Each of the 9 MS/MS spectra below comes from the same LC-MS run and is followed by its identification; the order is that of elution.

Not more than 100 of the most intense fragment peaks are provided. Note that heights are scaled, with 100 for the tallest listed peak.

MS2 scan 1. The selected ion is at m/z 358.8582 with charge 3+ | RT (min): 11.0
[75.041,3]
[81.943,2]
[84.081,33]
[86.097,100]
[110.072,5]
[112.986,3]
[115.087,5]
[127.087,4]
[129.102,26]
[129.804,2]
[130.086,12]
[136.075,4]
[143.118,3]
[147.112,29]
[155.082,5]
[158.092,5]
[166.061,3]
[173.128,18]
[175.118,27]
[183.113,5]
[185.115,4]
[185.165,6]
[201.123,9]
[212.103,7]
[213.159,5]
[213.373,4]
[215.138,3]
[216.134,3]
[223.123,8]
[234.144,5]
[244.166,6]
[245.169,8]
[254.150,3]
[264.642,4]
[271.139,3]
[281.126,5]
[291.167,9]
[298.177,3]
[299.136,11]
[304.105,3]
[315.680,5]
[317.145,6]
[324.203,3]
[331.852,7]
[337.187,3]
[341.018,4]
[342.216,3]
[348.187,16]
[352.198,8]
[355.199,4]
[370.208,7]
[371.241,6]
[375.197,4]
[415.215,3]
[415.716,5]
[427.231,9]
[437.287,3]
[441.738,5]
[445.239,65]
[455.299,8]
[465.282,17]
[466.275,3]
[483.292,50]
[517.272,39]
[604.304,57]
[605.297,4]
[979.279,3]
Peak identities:
ion	m/z
immonium K-NH3	84.081
immonium L/I	86.097
internal GP-CO	127.087
y1-H2O	129.102
y1-NH3	130.086
y1	147.112
internal GP	155.082
internal SI-CO	173.128
internal SI-H2O	183.113
internal SI	201.123
internal PGG	212.103
y2-H2O	216.134
y5++	223.123
y2	234.144
y3	291.167
internal PSI	298.177
internal PGGS	299.136
y4	348.187
b4-H2O	352.198
internal GPSI	355.199
b4	370.208
y5-H2O	427.231
y5	445.239
a5	455.299
b5-H2O	465.282
b5	483.292
Best candidate: KGPSIM[+15.9949]PGGSK
Confidence: 0.99
Other contenders: n/a

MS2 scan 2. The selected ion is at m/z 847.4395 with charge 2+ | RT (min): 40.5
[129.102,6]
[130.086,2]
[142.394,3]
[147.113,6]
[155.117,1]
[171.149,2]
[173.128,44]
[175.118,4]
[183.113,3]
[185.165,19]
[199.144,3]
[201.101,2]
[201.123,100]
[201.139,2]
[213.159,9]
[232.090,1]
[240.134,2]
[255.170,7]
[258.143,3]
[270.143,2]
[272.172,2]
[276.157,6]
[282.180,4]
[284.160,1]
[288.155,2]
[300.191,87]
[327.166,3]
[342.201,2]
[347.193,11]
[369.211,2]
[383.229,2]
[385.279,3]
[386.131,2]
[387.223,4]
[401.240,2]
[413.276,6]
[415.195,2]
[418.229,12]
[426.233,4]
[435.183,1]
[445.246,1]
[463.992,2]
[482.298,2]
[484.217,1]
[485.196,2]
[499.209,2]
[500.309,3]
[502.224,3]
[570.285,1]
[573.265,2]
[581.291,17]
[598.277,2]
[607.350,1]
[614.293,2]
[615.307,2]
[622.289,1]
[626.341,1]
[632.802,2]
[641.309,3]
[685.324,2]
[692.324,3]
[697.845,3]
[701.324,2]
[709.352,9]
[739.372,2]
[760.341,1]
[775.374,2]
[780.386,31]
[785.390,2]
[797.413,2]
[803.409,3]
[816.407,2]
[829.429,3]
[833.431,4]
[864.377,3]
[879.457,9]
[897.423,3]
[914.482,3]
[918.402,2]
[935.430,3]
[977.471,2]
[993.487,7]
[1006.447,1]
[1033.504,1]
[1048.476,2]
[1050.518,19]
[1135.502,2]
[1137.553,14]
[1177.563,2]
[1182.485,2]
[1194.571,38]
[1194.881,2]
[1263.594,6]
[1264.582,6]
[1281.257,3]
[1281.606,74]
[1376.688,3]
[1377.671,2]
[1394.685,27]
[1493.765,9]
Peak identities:
ion	m/z
y1-H2O	129.102
y1-NH3	130.086
y1	147.113
internal VV-CO	171.149
a2	173.128
b2-H2O	183.113
internal VI-CO	185.165
internal VV	199.144
b2	201.123
internal VI	213.159
y2-H2O	258.143
y2	276.157
b3-H2O	282.180
b3	300.191
y3	347.193
a4	385.279
b4	413.276
y4	418.229
b5-H2O	482.298
b5	500.309
y5	581.291
b7-H2O	626.341
y13-NH3++	632.802
y13++	641.309
y6-NH3	692.324
y14++	697.845
y6	709.352
y7	780.386
b9-H2O	797.413
y8	879.457
b10	914.482
y9	993.487
y10-NH3	1033.504
y10	1050.518
y11	1137.553
y12-NH3	1177.563
y12	1194.571
y13-H2O	1263.594
y13-NH3	1264.582
y13	1281.606
y14-H2O	1376.688
y14-NH3	1377.671
y14	1394.685
y15	1493.765
Best candidate: TVVISGSGNVAQYAAEK
Confidence: 0.99
Other contenders: n/a

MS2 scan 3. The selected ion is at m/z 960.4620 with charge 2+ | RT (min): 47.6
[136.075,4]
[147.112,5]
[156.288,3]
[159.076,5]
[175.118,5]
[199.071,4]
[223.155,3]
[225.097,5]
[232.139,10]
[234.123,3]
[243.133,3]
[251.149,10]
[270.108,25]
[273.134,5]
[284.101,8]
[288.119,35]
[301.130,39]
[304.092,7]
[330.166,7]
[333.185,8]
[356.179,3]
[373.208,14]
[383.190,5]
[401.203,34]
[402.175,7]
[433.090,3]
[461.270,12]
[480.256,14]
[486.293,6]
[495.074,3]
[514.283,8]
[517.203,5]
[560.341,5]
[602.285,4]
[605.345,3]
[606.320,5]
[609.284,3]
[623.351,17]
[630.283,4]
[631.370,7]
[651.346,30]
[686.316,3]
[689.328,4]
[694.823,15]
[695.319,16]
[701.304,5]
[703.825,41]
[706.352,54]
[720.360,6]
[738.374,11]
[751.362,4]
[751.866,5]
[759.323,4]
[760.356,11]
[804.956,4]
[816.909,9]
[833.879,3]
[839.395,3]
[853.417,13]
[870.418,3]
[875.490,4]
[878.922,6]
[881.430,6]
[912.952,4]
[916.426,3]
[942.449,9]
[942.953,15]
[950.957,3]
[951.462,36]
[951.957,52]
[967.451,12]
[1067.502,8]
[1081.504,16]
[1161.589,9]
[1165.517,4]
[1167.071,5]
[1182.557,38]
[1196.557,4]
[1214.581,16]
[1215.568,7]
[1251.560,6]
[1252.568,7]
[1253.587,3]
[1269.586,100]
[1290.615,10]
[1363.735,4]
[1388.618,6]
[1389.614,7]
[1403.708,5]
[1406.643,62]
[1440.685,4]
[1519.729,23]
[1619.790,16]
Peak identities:
ion	m/z
b2	159.076
y1	175.118
internal LH-CO	223.155
internal HS	225.097
y2	232.139
internal EI	243.133
internal LH	251.149
b3-H2O	270.108
b3	288.119
internal SEI	330.166
y3	333.185
a4	373.208
b4-H2O	383.190
b4	401.203
y4	480.256
a5	486.293
b5	514.283
a6	623.351
b6	651.346
y6-NH3	689.328
y12-H2O++	694.823
y12-NH3++	695.319
y12++	703.825
y6	706.352
b7-H2O	720.360
b7	738.374
y13-H2O++	751.362
y13-H2O++ isotope	751.866
y14++	816.909
y7	853.417
y15++	881.430
y16-NH3++	916.426
precursor-H2O++	951.462
precursor-NH3++	951.957
y8	967.451
b10	1067.502
y9	1081.504
y10-NH3	1165.517
y10	1182.557
b11-H2O	1196.557
b11	1214.581
y11-H2O	1251.560
y11-NH3	1252.568
y11	1269.586
y12-H2O	1388.618
y12-NH3	1389.614
y12	1406.643
b13	1440.685
y13	1519.729
Best candidate: ASEILHSTNNFPEFTGR
Confidence: 0.99
Other contenders: n/a

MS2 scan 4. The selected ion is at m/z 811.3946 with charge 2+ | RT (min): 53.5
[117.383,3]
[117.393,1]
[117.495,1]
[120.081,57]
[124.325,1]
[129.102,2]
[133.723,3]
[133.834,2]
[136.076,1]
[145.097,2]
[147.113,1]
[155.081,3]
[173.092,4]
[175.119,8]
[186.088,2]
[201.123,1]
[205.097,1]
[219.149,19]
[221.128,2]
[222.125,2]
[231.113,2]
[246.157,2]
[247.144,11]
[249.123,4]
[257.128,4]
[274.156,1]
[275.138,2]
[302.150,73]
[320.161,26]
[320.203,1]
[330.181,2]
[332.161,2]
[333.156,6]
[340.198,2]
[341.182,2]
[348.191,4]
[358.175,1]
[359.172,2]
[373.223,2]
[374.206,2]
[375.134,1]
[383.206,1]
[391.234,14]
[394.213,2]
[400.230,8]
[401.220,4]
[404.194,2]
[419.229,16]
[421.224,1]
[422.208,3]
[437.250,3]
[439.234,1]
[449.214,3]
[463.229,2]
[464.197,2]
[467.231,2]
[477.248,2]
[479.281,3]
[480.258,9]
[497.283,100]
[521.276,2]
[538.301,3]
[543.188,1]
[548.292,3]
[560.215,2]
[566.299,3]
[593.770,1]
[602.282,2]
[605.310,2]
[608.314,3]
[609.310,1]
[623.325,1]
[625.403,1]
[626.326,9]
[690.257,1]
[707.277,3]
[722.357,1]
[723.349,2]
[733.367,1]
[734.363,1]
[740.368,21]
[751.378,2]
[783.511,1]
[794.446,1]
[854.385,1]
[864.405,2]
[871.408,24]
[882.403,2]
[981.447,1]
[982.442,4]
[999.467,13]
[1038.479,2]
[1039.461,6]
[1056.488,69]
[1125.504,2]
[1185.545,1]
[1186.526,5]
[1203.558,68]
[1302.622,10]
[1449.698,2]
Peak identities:
ion	m/z
immonium F	120.081
a2	145.097
b2-H2O	155.081
b2	173.092
y1	175.119
internal GQ	186.088
internal FG	205.097
internal FV-CO	219.149
internal TF-CO	221.128
internal TF-H2O	231.113
y2	246.157
internal FV	247.144
internal TF	249.123
b3-H2O	302.150
b3	320.161
internal TFV-H2O	330.181
internal FGQ	333.156
internal TFV	348.191
internal MNE	375.134
y4-NH3	383.206
a4	391.234
internal FVF	394.213
y4	400.230
b4-H2O	401.220
b4	419.229
internal FGQM	464.197
y5-NH3	480.258
y5	497.283
a5	538.301
b5-H2O	548.292
b5	566.299
y11-NH3++	593.770
y11++	602.282
b6-H2O	605.310
y6-H2O	608.314
b6	623.325
y6	626.326
y7-H2O	722.357
y7-NH3	723.349
b7-H2O	733.367
y7	740.368
b7	751.378
y8-NH3	854.385
b8-H2O	864.405
y8	871.408
y9-NH3	982.442
y9	999.467
y10-H2O	1038.479
y10-NH3	1039.461
y10	1056.488
b10	1125.504
y11-H2O	1185.545
y11-NH3	1186.526
y11	1203.558
y12	1302.622
y13	1449.698
Best candidate: ATFVFGQMNEPPGAR
Confidence: 0.99
Other contenders: n/a

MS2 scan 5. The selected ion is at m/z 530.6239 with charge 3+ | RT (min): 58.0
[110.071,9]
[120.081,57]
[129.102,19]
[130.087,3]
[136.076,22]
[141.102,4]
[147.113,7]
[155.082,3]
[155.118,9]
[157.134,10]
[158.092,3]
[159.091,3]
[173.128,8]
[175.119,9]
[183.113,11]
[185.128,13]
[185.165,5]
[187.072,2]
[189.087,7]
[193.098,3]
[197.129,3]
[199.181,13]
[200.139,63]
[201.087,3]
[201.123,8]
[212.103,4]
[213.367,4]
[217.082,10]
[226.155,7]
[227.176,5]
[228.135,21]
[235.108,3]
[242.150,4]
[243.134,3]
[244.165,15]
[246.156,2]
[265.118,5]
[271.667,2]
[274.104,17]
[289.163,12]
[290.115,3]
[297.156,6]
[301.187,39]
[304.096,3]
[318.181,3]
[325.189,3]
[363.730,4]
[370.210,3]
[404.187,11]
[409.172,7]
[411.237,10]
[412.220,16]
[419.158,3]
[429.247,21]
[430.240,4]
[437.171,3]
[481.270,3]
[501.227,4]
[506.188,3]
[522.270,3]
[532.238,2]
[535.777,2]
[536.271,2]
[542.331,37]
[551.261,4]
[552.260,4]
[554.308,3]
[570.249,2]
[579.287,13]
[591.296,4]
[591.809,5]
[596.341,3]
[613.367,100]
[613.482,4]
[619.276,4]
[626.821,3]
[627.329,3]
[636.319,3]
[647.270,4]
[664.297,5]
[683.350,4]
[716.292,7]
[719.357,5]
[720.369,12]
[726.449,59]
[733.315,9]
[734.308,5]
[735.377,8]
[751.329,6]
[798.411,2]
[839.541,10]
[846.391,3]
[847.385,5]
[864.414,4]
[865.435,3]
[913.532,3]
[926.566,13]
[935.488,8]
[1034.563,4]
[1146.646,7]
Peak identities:
ion	m/z
y1-H2O	129.102
y1-NH3	130.087
immonium Y	136.076
y1	147.113
internal GP	155.082
internal LA-CO	157.134
internal IS-CO	173.128
internal IS-H2O	183.113
internal LA	185.128
internal EG	187.072
internal SE-CO	189.087
internal LL-CO	199.181
a2	200.139
internal IS	201.123
internal SE	217.082
y2-H2O	226.155
internal LL	227.176
b2	228.135
internal IQ	242.150
y2	244.165
y5++	271.667
internal SEG	274.104
b3-H2O	297.156
y3	301.187
y7++	363.730
internal AIQG	370.210
y4-H2O	411.237
y4-NH3	412.220
y4	429.247
internal SEGY	437.171
b5	501.227
y5	542.331
y6-NH3	596.341
y6	613.367
b6-NH3	647.270
b6	664.297
y7	726.449
b7-H2O	733.315
b7-NH3	734.308
b7	751.329
y8	839.541
b8-H2O	846.391
b8-NH3	847.385
b8	864.414
y9	926.566
y11	1146.646
Best candidate: NISEGYSLLAIQGPK
Confidence: 0.99
Other contenders: n/a

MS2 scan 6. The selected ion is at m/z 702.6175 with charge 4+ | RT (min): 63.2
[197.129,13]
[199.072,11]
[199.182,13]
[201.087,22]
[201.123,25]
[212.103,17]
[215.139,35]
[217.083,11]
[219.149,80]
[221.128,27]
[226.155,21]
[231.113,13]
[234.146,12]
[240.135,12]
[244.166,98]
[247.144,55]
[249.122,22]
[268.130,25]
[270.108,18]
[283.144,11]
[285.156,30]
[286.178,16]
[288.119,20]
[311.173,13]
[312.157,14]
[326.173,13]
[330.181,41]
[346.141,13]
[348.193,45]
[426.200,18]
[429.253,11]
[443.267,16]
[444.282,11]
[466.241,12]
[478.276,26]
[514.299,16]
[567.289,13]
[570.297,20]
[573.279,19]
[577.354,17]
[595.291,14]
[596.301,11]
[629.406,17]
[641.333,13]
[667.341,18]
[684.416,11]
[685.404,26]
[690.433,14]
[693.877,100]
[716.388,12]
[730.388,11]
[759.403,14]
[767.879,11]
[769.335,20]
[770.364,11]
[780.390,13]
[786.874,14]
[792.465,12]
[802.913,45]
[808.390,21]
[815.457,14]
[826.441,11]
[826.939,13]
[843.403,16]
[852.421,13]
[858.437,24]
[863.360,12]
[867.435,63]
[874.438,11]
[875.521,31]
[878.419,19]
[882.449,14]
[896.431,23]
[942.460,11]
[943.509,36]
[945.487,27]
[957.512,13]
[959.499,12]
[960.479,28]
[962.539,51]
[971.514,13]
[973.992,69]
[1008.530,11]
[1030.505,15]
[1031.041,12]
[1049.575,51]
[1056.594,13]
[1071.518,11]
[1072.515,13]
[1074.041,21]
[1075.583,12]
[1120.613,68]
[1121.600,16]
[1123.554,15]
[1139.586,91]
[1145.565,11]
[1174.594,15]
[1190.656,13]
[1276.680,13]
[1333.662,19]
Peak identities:
ion	m/z
a2	219.149
y2-H2O	226.155
y2	244.166
b2	247.144
internal AES-H2O	270.108
internal TLA	286.178
internal AES	288.119
b3-H2O	330.181
b3	348.193
b4-H2O	443.267
y4	444.282
b5-H2O	514.299
y11++	570.297
y13++	667.341
y15++	759.403
y16++	802.913
y17-H2O++	858.437
y17++	867.435
y19++	945.487
b10-H2O	957.512
y20++	973.992
y22++	1074.041
y11	1139.586
y13	1333.662
Best candidate: VFTLAESLGGVESLAGHPASMTHASIPK
Confidence: 0.90
Other contenders: n/a

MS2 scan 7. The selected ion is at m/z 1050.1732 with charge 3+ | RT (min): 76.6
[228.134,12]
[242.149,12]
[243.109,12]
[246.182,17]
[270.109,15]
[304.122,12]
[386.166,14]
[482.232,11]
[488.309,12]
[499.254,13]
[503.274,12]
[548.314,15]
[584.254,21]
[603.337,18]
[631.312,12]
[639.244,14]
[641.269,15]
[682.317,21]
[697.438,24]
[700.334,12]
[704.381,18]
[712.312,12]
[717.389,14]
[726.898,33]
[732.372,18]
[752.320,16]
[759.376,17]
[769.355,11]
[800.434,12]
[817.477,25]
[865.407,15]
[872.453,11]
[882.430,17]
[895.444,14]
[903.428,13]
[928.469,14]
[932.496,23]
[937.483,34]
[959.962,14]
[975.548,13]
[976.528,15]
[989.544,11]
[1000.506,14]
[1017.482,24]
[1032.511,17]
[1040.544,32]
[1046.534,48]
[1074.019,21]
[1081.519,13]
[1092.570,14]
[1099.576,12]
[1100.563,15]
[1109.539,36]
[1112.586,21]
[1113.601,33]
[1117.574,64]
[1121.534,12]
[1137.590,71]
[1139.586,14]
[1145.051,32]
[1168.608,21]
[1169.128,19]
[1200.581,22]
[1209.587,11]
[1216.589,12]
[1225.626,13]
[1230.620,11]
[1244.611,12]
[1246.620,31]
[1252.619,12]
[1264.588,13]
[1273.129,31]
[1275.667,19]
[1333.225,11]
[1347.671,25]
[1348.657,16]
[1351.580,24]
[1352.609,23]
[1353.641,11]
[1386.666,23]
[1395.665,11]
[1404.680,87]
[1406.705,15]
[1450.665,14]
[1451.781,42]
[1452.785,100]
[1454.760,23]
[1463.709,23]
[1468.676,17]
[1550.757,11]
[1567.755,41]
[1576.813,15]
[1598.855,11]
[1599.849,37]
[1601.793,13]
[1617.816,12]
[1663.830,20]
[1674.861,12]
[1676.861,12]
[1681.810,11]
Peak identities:
ion	m/z
internal LGG	228.134
b3	243.109
y2	246.182
y4	488.309
y5	603.337
b6-NH3	639.244
y6	704.381
b7-NH3	752.320
b7	769.355
y7	817.477
b8-NH3	865.407
b8	882.430
y8	932.496
y9	1046.534
y10-H2O	1099.576
y10	1117.574
y11	1246.620
y12	1347.671
y13-H2O	1386.666
y13	1404.680
b16-H2O	1450.665
b16	1468.676
y14	1567.755
Best candidate: ANGYSYILGGGDGGSVLYGTEANDLTDEIVK
Confidence: 0.99
Other contenders: n/a

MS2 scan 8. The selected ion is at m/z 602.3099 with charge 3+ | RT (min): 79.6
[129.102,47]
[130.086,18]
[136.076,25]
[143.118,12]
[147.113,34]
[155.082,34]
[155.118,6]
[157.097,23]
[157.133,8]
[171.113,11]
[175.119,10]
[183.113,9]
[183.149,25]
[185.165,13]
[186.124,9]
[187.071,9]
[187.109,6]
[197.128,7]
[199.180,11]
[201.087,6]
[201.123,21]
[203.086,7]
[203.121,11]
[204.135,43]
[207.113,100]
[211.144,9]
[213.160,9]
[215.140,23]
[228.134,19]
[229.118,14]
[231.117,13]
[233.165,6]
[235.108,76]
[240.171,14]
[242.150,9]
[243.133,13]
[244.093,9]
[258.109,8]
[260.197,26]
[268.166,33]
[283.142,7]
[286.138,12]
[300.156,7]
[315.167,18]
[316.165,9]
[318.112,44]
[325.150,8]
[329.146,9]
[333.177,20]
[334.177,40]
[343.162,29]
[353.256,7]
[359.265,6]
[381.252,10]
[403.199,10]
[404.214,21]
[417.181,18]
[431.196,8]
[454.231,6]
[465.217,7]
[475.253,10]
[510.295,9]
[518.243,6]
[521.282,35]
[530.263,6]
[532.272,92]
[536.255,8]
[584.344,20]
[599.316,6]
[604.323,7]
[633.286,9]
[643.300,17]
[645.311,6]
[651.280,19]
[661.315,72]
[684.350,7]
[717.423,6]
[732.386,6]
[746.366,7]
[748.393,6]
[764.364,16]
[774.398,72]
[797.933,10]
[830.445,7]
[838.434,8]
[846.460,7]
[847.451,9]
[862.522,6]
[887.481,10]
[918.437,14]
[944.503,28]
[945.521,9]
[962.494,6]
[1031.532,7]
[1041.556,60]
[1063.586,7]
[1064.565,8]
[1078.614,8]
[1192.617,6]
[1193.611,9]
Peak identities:
ion	m/z
y1-H2O	129.102
y1-NH3	130.086
internal GI-CO	143.118
y1	147.113
internal PG	155.082
internal GI	171.113
internal IP-CO	183.149
y2-H2O	186.124
internal AD	187.071
y2-NH3	187.109
internal AE	201.087
internal DI-CO	201.123
internal MA	203.086
internal VM-CO	203.121
y2	204.135
a2	207.113
internal IP	211.144
internal IE-CO	215.140
internal DI	229.118
internal VM	231.117
b2	235.108
internal IE	243.133
internal EGA	258.109
internal IPG	268.166
internal ADI	300.156
y3-H2O	315.167
b3-H2O	316.165
internal MAD	318.112
internal EGAA	329.146
y3	333.177
b3	334.177
internal IPGI	381.252
y4	404.214
internal VMAD	417.181
internal MADI	431.196
b4	465.217
y5	475.253
internal PGIIE	510.295
b5-H2O	518.243
y11++	521.282
y6	532.272
b5	536.255
y7-H2O	643.300
b6	651.280
y7	661.315
b7	764.364
y8	774.398
y9	887.481
b9	918.437
y10	944.503
b10	1031.532
y11	1041.556
Best candidate: SFVMADIPGIIEGAAEGK
Confidence: 0.99
Other contenders: n/a

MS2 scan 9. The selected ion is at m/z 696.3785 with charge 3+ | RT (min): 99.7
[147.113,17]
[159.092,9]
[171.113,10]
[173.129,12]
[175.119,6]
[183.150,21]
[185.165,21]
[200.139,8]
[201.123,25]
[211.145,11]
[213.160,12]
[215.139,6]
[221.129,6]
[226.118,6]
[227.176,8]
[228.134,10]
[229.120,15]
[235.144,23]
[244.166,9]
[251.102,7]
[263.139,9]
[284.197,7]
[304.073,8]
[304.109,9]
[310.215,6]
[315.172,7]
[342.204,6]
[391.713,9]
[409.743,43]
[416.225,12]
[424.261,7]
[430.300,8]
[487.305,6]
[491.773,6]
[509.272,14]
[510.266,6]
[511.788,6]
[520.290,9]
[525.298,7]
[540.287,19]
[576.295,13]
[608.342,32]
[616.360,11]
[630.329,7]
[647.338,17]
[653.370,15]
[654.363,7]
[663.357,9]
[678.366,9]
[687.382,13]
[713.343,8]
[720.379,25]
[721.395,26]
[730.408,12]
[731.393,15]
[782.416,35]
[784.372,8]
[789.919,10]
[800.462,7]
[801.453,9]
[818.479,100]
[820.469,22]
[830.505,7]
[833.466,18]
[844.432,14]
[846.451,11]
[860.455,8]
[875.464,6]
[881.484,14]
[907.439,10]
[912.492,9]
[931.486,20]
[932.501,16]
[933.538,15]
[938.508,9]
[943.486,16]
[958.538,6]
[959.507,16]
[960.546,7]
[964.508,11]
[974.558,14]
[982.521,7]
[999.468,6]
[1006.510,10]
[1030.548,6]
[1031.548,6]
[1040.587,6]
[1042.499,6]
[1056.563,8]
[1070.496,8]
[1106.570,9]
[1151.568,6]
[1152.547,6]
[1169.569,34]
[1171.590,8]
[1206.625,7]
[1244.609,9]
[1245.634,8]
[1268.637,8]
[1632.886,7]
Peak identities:
ion	m/z
y1	147.113
b3	315.172
b7++	391.713
y4	430.300
b9++	491.773
b5	540.287
b6	653.370
y7	730.408
b7	782.416
b8	881.484
y9	958.538
b9-H2O	964.508
b9	982.521
y11	1206.625
b11	1244.609
Best candidate: RGTPQIEVTFDIDANGIIK
Confidence: 0.90
Other contenders: n/a
Likely co-fragmented peptide: VYGQQHAGGTLGVPIVNTFK (3+, m/z 696.04): b2 263.139, y4 509.272, y5 608.342, b7 784.372, y7 818.479, y9 974.558, b10 999.468, b12 1169.569, b13 1268.637

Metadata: The analysed material came from Maribacter sp. MAR_2009_72. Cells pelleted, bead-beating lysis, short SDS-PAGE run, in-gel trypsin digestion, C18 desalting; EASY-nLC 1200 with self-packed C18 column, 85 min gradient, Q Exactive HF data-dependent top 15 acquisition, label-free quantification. The sample: strain: MAR_2009_72 (DSM 29384); material: cells; medium: HaHa_100V with 0.3 g/L casamino acids; treatment: galactose; dose: 2 g/L; time: harvest at OD600 0.25. Proteins were proteolysed with trypsin. Instrument and fragmentation method: Q Exactive HF, HCD.